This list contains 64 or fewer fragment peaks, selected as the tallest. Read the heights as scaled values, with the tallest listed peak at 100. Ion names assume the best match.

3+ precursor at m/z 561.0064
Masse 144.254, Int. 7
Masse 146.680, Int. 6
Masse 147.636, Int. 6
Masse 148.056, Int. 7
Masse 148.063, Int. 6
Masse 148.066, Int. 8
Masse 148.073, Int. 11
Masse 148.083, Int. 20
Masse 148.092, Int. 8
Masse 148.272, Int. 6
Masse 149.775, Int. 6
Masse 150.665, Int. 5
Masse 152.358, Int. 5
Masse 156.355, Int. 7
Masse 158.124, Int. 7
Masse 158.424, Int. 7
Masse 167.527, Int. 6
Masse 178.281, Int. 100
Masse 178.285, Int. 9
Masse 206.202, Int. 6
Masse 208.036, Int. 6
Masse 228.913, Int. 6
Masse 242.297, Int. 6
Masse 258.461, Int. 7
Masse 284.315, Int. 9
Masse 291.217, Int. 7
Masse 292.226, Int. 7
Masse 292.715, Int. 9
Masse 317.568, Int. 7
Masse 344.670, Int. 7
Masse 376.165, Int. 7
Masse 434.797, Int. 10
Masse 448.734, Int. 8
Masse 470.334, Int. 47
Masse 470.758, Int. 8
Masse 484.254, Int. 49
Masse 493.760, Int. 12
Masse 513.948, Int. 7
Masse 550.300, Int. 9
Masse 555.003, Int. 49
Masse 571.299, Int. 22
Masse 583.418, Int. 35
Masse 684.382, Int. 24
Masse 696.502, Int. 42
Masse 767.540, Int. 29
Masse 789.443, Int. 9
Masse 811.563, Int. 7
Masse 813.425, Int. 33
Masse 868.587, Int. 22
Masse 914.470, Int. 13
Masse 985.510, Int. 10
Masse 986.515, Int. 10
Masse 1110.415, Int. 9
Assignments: 470.33 is y(4), 583.42 is y(5), 696.50 is y(6), 767.54 is y(7), 868.59 is y(8), 434.80 is y(8)++, 571.30 is b(4), 684.38 is b(5), 813.43 is b(6), 914.47 is b(7), 985.51 is b(8), 448.73 is b(7)-H2O++, 484.25 is b(8)-H2O++, 555.00 is parent-H2O+++, 986.52 is b(8) iso1
ID: RWEVLETAILPLIK (0.99)
Modifications: none
Error: -0.0 ppm
Share of listed intensity explained: 51%
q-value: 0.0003
Taxon: Bacillus subtilis
Precursor neutral mass: 1679.997 Da
Residues the ladder does not order: R1-V4, P11-K14

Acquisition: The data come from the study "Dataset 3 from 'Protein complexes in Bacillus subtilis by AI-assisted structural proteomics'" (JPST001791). Species sampled: Bacillus subtilis subsp. subtilis str. 168. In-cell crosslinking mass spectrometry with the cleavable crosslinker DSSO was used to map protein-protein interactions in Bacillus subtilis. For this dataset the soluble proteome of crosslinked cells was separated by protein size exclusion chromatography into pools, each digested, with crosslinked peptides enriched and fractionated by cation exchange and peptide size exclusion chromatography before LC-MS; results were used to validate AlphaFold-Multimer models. Sample details: strain: 168; material: cells, soluble proteome; treatment: in-cell crosslinking with DSSO; extract: crosslinked peptides enriched by cation exchange and size exclusion chromatography. Proteins were digested with trypsin. These spectra were measured on Orbitrap Fusion Lumos.